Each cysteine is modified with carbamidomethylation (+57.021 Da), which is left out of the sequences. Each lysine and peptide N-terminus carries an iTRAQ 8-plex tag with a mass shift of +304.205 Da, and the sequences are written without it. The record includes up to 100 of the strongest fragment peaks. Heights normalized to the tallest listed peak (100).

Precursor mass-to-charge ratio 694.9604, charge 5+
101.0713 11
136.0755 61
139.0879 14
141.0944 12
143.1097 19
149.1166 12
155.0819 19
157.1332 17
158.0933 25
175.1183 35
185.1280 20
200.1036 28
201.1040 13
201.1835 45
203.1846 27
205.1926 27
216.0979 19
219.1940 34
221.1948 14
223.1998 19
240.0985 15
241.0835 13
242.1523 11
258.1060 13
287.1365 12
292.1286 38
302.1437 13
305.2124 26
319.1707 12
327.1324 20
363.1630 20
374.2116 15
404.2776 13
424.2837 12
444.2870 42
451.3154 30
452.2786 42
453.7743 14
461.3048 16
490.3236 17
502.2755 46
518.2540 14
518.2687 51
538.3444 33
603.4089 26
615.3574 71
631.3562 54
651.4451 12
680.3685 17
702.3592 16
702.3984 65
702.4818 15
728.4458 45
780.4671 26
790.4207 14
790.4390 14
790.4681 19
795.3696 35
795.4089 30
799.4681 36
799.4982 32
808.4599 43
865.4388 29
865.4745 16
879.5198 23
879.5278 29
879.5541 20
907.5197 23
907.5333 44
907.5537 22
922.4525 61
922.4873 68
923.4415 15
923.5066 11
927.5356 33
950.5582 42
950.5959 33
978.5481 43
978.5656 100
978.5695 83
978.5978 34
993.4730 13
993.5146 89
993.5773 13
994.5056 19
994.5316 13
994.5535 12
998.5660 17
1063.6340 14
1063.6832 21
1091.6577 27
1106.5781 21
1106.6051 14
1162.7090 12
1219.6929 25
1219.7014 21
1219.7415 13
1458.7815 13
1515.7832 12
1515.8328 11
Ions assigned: 101.0713 is Q immonium; 158.0933 is y1-NH3+; 175.1183 is y1+; 305.2124 is cleaved tag; 374.2116 is y3+; 424.2837 is a1+; 452.2786 is b1+; 502.2755 is y4+; 615.3574 is y5+; 680.3685 is b5+; 728.4458 is y6+; 790.4207 is b12-NH3++; 795.4089 is b6+; 799.4681 is y7+; 923.4415 is b8+; 927.5356 is y8+; 998.5660 is y9+
Top candidate: FGGGGDAGSKGPM(+15.99)VSAQESQAQAILQQAR
Confidence: fairly high, 90%
Mods: oxidation on M13
Molecular formula: C132[13C]14H240N44[15N]2O49S
Bonds covered: 12 of 28
Protein: Fibrillar collagen NC1 domain-containing protein (COL5A1, A0ABI7VTR1)
Location: 526-554
Observed mass: 3469.766 Da

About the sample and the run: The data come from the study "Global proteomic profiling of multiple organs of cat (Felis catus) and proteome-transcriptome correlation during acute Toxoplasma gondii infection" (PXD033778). Origin (species): Felis catus. Experimental condition: time: 7 days post-infection. Proteolytic enzyme: trypsin. Spectrometer: TripleTOF 5600.